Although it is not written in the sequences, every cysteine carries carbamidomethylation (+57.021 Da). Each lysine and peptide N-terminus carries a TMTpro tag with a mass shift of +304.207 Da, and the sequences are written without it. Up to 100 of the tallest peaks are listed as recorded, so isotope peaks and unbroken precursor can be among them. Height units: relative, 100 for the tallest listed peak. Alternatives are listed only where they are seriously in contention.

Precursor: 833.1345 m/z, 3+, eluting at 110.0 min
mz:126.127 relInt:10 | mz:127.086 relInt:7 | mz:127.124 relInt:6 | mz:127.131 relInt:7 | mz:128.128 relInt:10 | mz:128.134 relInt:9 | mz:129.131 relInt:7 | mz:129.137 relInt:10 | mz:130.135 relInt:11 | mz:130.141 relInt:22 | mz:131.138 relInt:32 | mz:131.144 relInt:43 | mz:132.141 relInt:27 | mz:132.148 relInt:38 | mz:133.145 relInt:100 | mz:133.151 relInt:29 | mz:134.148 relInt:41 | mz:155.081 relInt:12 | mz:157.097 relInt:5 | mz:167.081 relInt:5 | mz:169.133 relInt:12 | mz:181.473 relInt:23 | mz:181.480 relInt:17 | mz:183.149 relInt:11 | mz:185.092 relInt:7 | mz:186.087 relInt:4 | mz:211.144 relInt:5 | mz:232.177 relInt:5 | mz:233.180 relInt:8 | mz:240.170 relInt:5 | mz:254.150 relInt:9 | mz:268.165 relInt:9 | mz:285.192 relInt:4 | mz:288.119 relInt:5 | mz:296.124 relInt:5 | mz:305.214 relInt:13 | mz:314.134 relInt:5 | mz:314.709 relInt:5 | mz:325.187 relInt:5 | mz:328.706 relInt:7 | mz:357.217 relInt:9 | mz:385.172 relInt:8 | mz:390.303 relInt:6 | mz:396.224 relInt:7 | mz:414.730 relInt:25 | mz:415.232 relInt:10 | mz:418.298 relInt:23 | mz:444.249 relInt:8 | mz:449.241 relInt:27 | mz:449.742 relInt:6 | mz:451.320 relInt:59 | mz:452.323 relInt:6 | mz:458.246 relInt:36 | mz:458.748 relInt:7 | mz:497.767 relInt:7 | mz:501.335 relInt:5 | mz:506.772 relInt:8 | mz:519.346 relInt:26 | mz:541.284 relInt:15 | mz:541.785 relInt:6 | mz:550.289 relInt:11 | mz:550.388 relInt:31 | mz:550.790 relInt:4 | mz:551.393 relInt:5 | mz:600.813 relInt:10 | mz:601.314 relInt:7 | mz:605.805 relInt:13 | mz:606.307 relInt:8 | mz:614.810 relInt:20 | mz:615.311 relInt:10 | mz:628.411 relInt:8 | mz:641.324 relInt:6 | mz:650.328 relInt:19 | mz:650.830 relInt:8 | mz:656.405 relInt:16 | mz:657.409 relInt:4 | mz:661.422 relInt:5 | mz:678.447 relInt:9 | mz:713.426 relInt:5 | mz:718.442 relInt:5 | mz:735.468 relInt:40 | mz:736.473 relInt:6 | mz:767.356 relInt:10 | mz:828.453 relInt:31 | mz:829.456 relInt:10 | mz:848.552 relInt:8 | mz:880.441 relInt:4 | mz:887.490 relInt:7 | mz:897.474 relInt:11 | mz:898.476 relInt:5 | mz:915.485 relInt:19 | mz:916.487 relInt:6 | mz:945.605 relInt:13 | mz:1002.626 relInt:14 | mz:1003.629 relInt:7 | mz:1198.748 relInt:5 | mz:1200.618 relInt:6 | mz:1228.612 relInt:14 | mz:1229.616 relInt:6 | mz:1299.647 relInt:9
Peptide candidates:
#1 LTHGDSPSEAPVGPLGQVK: firm
PTMs: only the fixed ones; Chemical formula: C98[13C]14H183N25[15N]4O34; Calculated mass: 2496.3833 Da; Matched intensity: 91%; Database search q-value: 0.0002
Peaks accounted for:
| m/z | ion |
|---|---|
| 126.127 | reporter ion |
| 127.086 | internal-GP-28 |
| 127.124 | reporter ion |
| 127.131 | reporter ion |
| 128.128 | reporter ion |
| 128.134 | reporter ion |
| 129.131 | reporter ion |
| 129.137 | reporter ion |
| 130.135 | reporter ion |
| 130.141 | reporter ion |
| 131.138 | reporter ion |
| 131.144 | reporter ion |
| 132.141 | reporter ion |
| 132.148 | reporter ion |
| 133.145 | reporter ion |
| 133.151 | reporter ion |
| 134.148 | reporter ion |
| 155.081 | internal-GP |
| 157.097 | internal-VG |
| 167.081 | internal-SP-18 |
| 183.149 | internal-PL-28 |
| 185.092 | internal-SP |
| 186.087 | internal-GQ |
| 211.144 | internal-PL |
| 254.150 | internal-PVG |
| 268.165 | internal-APV |
| 288.119 | internal-SEA |
| 296.124 | internal-PSE-18 |
| 305.214 | cleaved tag |
| 314.134 | internal-PSE |
| 325.187 | internal-APVG |
| 328.706 | b3(2+) |
| 357.217 | b4(2+) |
| 385.172 | internal-PSEA |
| 390.303 | a1 |
| 396.224 | internal-PLGQ |
| 414.730 | b5(2+) |
| 415.232 | b5(2+) isotope |
| 418.298 | b1 |
| 449.241 | b6-18(2+) |
| 449.742 | b6-18(2+) isotope |
| 451.320 | y1 |
| 452.323 | y1 isotope |
| 458.246 | b6(2+) |
| 458.748 | b6(2+) isotope |
| 497.767 | b7-18(2+) |
| 501.335 | b2-18 |
| 506.772 | b7(2+) |
| 519.346 | b2 |
| 541.284 | b8-18(2+) |
| 541.785 | b8-18(2+) isotope |
| 550.289 | b8(2+) |
| 550.388 | y2 |
| 550.790 | b8(2+) isotope |
| 551.393 | y2 isotope |
| 605.805 | b9-18(2+) |
| 606.307 | b9-18(2+) isotope |
| 614.810 | b9(2+) |
| 615.311 | b9(2+) isotope |
| 628.411 | a3 |
| 641.324 | b10-18(2+) |
| 650.328 | b10(2+) |
| 650.830 | b10(2+) isotope |
| 656.405 | b3 |
| 657.409 | b3 isotope |
| 661.422 | y3-17 |
| 678.447 | y3 |
| 713.426 | b4 |
| 718.442 | y4-17 |
| 735.468 | y4 |
| 736.473 | y4 isotope |
| 828.453 | b5 |
| 829.456 | b5 isotope |
| 848.552 | y5 |
| 887.490 | a6 |
| 897.474 | b6-18 |
| 898.476 | b6-18 isotope |
| 915.485 | b6 |
| 916.487 | b6 isotope |
| 945.605 | y6 |
| 1002.626 | y7 |
| 1003.629 | y7 isotope |
| 1198.748 | y9 |
| 1200.618 | a9 |
| 1228.612 | b9 |
| 1229.616 | b9 isotope |
| 1299.647 | b10 |

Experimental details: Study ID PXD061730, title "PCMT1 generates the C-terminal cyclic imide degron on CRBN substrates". The study covers Homo sapiens and Mus musculus. Experimental condition: run type: fraction series; material: hippocampus; tmt channels: wild type and Crbn knockout mice (4 each); fraction: 10. Proteins were cut into peptides with trypsin. MS/MS on Orbitrap Eclipse, fragmentation by HCD.